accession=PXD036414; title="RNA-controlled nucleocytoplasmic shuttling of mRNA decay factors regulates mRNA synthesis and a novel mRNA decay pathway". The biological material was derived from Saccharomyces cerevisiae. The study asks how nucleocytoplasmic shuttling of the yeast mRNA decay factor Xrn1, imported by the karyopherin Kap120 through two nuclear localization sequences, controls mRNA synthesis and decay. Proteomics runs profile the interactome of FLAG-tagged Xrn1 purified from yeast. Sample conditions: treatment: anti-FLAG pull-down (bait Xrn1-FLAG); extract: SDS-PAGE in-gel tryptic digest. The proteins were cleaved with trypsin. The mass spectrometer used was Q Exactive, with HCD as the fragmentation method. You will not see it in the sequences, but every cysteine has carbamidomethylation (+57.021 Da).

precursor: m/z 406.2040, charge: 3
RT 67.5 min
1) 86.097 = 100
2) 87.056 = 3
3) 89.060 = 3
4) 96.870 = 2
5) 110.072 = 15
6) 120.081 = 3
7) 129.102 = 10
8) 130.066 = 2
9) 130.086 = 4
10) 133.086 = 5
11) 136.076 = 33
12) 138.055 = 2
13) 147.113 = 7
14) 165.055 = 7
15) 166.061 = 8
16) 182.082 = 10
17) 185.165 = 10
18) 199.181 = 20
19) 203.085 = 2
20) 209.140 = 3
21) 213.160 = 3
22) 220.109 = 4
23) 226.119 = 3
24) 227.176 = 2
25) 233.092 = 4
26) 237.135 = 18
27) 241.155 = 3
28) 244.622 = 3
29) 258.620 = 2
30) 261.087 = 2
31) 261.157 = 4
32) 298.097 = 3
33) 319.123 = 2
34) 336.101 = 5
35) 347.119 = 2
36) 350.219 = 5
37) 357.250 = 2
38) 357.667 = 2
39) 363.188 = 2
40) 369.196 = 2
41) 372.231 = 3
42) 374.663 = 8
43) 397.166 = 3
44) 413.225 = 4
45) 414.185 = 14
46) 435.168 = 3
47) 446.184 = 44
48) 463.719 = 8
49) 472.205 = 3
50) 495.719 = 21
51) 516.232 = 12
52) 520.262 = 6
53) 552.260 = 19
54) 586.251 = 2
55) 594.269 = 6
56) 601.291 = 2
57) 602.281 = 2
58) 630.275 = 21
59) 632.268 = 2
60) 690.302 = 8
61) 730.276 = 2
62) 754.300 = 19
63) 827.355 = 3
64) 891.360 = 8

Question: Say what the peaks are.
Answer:
147.113  y(1) +K
261.157  y(2) +N
594.269  y(4) +WM(+15.99)
754.300  y(5) +C
891.360  y(6) +H
446.184  y(6)^2
495.719  y(7)^2 +V
552.260  y(8)^2 +I
227.176  b(2) +II
129.102  y(1)-H2O
130.086  y(1)-NH3
690.302  y(5)-CH4SO
414.185  y(6)-CH4SO^2
463.719  y(7)-CH4SO^2
520.262  y(8)-CH4SO^2
199.181  a(2)
185.165  internal IV-CO
209.140  internal VH-CO
213.160  internal IV
237.135  internal VH
298.097  internal HC
319.123  internal CW-CO
347.119  internal CW
350.219  internal IVH
397.166  internal VHC
86.097  imm(L/I)
87.056  imm(N)
110.072  imm(H)

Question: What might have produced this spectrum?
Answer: IIVHCWM(+15.99)NK
Estimated confidence: confident

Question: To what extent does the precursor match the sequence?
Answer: Compared with the calculated m/z (406.2037), the error amounts to +0.7 ppm.

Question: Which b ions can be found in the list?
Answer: b2.

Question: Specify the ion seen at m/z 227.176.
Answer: Peak at m/z 227.176, assigned b(2): the first 2 residues (II), charge 1+.